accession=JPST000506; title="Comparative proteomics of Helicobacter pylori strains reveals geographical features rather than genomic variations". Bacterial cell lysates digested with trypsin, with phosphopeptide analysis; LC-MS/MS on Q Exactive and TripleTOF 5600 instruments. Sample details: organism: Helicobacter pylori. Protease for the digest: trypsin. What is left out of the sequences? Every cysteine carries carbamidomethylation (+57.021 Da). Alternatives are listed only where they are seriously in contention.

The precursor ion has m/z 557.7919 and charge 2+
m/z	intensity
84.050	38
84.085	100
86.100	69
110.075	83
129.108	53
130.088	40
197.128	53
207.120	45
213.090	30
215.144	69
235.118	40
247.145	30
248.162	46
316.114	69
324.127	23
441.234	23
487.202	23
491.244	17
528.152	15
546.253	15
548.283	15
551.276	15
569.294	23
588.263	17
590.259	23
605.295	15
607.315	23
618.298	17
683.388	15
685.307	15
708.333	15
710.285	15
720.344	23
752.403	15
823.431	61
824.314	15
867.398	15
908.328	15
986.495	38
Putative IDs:
- KYAEDFITK (0.99)
Molecular formula: C52H79N11O16 | Explained intensity: 23% | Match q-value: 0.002 | From protein: Flagellar biosynthesis protein FlhA (flhA, O06758) | Residues: 533-541 | Observed mass: 1113.569 Da | Residues whose order the peaks leave open: E4-I7, T8-K9
Peaks accounted for: Imm-L/I = 86.100 | y1-NH3 = 130.088 | y2 = 248.162 | b5-NH3 = 590.259 | y6 = 752.403 | y7 = 823.431 | y8 = 986.495